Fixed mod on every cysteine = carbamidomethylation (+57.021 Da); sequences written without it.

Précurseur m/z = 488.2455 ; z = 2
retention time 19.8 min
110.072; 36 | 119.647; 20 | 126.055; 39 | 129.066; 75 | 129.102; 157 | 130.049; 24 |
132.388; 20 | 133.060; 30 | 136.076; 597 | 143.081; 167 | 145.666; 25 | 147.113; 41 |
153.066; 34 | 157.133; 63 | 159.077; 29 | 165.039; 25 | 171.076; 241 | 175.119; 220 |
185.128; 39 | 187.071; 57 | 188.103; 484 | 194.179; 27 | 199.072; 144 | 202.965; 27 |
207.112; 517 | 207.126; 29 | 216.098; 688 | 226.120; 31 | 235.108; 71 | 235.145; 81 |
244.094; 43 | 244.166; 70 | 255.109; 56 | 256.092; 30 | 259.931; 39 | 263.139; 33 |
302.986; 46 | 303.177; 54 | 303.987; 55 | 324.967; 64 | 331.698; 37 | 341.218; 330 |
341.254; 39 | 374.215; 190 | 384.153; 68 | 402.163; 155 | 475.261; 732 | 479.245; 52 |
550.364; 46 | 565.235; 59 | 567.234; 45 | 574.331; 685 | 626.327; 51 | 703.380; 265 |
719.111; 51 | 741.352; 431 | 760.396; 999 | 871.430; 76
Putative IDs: {"NTGEVTAQR": 0.99}
Share of listed intensity explained: 56%
Precursor neutral mass: 974.476 Da
Order not fixed by the main ion series: N1-T2
Interpreted peaks:
ion	m/z
y7	760.396
y4	475.261
b2	216.098
y5	574.331
a2	188.103
y6	703.380
y1	175.119
y3	374.215
b4	402.163
b2-NH3	199.072
b4-H2O	384.153
int(GE)	187.071
b3-H2O	255.109
y2	303.177
parent-H2O²⁺	479.245
b3-NH3	256.092
int(TG)	159.077

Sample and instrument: Species sampled: Homo sapiens. Fragmentation type: HCD.